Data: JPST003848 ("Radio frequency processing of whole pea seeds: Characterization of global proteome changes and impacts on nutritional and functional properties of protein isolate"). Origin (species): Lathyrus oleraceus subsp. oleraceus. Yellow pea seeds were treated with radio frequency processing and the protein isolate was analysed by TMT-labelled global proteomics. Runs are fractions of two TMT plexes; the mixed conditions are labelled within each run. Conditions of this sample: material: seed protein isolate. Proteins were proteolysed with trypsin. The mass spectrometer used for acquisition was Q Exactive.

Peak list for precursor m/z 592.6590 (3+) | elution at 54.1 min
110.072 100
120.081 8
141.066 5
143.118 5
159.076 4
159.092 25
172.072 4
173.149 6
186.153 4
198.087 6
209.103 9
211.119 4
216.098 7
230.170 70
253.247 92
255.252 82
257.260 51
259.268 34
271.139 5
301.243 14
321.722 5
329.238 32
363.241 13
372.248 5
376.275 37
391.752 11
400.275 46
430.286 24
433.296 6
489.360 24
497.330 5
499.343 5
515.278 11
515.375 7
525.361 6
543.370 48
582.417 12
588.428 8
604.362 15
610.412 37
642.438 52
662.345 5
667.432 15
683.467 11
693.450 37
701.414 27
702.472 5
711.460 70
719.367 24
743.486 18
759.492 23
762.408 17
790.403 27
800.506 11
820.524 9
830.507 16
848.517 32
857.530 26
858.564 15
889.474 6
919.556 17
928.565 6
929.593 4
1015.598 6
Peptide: (tmt)-GNNFGAVWPGNGK(tmt) (confidence 0.90)
Chemical formula: C75[13C]8H124N20[15N]2O21; Bonds covered: 9 of 12; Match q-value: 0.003; Protein: DUF6817 domain-containing protein (KIW84_063203, A0A9D5A9B5); Position in protein: 229-241; Precursor neutral mass: 1774.955 Da
Peaks accounted for:
imm. F: 120.081
imm. W: 159.092
cleaved tag: 230.170
y1+: 376.275
y2+: 433.296
b3+: 515.278
y4+: 604.362
b4+: 662.345
y5+: 701.414
b5+: 719.367
a6+: 762.408
b6+: 790.403
b7+: 889.474